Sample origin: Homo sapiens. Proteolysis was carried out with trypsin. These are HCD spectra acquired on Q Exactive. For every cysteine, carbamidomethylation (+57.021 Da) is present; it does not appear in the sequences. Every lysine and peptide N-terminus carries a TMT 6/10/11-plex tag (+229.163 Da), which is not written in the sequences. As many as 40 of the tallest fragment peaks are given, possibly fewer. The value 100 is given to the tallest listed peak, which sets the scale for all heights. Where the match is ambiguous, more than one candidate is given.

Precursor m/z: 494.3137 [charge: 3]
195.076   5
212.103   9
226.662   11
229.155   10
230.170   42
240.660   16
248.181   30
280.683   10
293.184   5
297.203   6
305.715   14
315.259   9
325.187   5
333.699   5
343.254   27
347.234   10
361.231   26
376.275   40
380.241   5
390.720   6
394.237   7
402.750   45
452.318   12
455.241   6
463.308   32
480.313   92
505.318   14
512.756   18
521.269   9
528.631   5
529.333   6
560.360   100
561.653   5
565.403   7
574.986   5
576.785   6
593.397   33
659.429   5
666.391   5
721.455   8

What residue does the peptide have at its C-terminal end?
K = lysine.

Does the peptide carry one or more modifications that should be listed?
Nope.

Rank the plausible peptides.
LHLQTVPSK - 99%

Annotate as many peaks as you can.
ion	m/z
whole tag	230.170
b2++	240.660
y3++	280.683
b3++	297.203
a1	315.259
b1	343.254
b4++	361.231
y1	376.275
b5-H2O++	402.750
a2	452.318
y2	463.308
b2	480.313
y3	560.360
a3	565.403
b3	593.397
y4	659.429
b4	721.455

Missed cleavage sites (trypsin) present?
There are none.

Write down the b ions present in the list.
b1, b2, b3 and b4.